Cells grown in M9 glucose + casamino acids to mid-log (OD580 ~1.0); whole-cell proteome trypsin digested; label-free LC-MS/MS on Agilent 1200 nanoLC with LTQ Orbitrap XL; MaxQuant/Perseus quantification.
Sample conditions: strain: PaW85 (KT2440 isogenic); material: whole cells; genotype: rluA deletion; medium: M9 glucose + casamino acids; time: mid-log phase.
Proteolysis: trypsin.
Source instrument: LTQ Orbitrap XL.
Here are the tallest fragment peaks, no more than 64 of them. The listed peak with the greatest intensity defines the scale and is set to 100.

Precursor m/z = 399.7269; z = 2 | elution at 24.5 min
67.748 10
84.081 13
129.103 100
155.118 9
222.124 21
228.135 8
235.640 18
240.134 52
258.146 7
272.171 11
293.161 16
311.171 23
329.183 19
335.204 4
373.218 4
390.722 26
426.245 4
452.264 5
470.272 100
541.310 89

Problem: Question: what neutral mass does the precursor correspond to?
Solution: Subtract 1.00728 from the m/z and multiply the result by 2: 797.439 Da.

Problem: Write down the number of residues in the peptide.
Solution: The peptide is 7 residues long.

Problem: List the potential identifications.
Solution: EKAPTPR
P(correct): 99%
Next best: none in contention

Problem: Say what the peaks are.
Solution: 84.081 [Imm-K-NH3] | 235.640 [y4 2+] | 240.134 [b2-H2O] | 258.146 [b2] | 272.171 [y2] | 311.171 [b3-H2O] | 329.183 [b3] | 335.204 [y6 2+] | 373.218 [y3] | 390.722 [prec-H2O 2+] | 452.264 [y4-H2O] | 470.272 [y4] | 541.310 [y5]

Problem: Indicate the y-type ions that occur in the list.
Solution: y2, y3, y4, y5 and y6.

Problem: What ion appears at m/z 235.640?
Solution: The ion at m/z 235.640 is y4 2+, corresponding to the last 4 residues (PTPR), charge 2+.